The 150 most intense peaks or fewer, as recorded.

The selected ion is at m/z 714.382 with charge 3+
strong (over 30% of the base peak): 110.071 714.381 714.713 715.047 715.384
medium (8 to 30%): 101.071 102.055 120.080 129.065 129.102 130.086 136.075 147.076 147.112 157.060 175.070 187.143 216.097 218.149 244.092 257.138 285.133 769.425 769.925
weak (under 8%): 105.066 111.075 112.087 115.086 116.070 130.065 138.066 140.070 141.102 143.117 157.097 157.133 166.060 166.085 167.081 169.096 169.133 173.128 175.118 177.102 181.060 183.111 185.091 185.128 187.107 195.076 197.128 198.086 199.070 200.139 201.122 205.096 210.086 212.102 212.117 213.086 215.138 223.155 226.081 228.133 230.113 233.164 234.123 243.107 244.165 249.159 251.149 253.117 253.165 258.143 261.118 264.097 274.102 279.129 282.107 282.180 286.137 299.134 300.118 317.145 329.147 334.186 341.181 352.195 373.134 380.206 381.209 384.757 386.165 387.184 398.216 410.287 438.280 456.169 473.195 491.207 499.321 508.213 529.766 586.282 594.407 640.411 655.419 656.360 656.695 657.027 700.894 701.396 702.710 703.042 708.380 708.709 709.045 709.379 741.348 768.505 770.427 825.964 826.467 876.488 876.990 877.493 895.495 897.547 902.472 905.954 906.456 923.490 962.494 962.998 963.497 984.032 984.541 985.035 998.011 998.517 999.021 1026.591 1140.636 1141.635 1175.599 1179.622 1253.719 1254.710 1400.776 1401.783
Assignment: SSSQTIHFLNEELRPAIAK (99%)
Elemental formula: C94H153N27O30 | Calculated monoisotopic mass: 2140.1277 Da | Explained intensity: 82% | Cleavages seen: 15 of 18 | Source protein: Adenylosuccinate lyase (bma-adsl-1, A0A0I9N4H5) | Taxon: Brugia malayi | Residues the ladder does not order: S3-Q4, P15-A16
Assigned peaks:
Imm-Q 101.071
Imm-E 102.055
Imm-H 110.071
Imm-H isotope 111.075
Imm-R-NH3 112.087
Imm-F 120.080
y1-H2O 129.102
y1-NH3 130.086
internal PA-CO 141.102
a2 147.076
y1 147.112
b2-H2O 157.060
internal AI-CO 157.133
internal PA 169.096
b2 175.070
internal AI 185.128
internal TI-CO 187.143
internal TI-H2O 197.128
internal SQ-H2O 198.086
y2-H2O 200.139
y2-NH3 201.122
internal QT-H2O 212.102
internal TI 215.138
internal SQ 216.097
y2 218.149
internal IH-CO 223.155
internal LN 228.133
internal QT 230.113
b3-H2O 244.092
internal IH 251.149
internal HF-CO 257.138
internal HF-CO isotope 258.143
internal PAI 282.180
internal HF 285.133
internal HF isotope 286.137
internal SQT-H2O 299.134
internal SQT 317.145
internal TIH-H2O 334.186
internal TIH 352.195
b4-NH3 373.134
y7++ 384.757
internal IHF 398.216
internal LRPA 438.280
b5-H2O 473.195
b5 491.207
y5 499.321
b6-H2O 586.282
y6 655.419
y17+++ 656.360
y17+++ isotope 656.695
y17+++ 2nd isotope 657.027
y12++ 700.894
y12++ isotope 701.396
precursor-H2O+++ 708.380
precursor-H2O+++ isotope 708.709
precursor-H2O+++ 2nd isotope 709.045
precursor-H2O+++ 3rd isotope 709.379
precursor+++ 714.381
precursor+++ isotope 714.713
precursor+++ 2nd isotope 715.047
precursor+++ 3rd isotope 715.384
b7 741.348
y7 768.505
y13++ 769.425
y13++ isotope 769.925
y13++ 2nd isotope 770.427
y14++ 825.964
y14++ isotope 826.467
y15++ 876.488
y15++ isotope 876.990
y15++ 2nd isotope 877.493
y8 897.547
b16++ 905.954
b16++ isotope 906.456
b17++ 962.494
b17++ isotope 962.998
b17++ 2nd isotope 963.497
y17++ 984.032
y17++ isotope 984.541
y17++ 2nd isotope 985.035
b18++ 998.011
b18++ isotope 998.517
b18++ 2nd isotope 999.021
y9 1026.591
y10 1140.636
y10 isotope 1141.635
y11 1253.719
y12 1400.776
y12 isotope 1401.783

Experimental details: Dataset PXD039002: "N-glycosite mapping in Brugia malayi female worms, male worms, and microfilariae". The sample analysed here came from Brugia malayi. The sample: material: microfilariae; time: microfilariae; treatment: PNGase F deglycosylation in 18O water; extract: total tryptic peptides (no enrichment). Digestion enzyme: trypsin. Instrument: Q Exactive (fragmentation by HCD).